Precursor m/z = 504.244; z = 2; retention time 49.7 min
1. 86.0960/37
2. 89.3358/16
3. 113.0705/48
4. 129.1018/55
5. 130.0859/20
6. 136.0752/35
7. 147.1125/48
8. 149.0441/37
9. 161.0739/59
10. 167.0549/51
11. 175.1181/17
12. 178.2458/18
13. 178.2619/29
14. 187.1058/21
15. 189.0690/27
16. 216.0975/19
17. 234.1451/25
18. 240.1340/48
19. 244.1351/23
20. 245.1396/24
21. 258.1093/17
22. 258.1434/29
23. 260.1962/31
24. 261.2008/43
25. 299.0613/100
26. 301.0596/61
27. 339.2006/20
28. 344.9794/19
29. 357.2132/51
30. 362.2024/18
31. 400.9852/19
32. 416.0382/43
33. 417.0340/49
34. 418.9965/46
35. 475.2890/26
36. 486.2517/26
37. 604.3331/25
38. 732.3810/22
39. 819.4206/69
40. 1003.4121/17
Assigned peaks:
| m/z | ion |
|---|---|
| 819.4206 | y7 |
| 161.0739 | a2 |
| 129.1018 | y1-H2O |
| 147.1125 | y1 |
| 86.0960 | imm. L/I |
| 189.0690 | b2 |
| 475.2890 | y4 |
| 604.3331 | y5 |
| 234.1451 | y2 |
| 732.3810 | y6 |
| 130.0859 | y1-NH3 |
| 362.2024 | y3 |
Ranked matches: {"GMSQEIQSK": "99%"}
PTMs: none
Intensity explained: 31%
Bond coverage: 7 of 8
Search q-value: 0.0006
Order taken from the database: G1-M2

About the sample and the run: Conditions of this sample: organism: Saccharomyces cerevisiae. The protease here was trypsin. Fragmentation was done with HCD.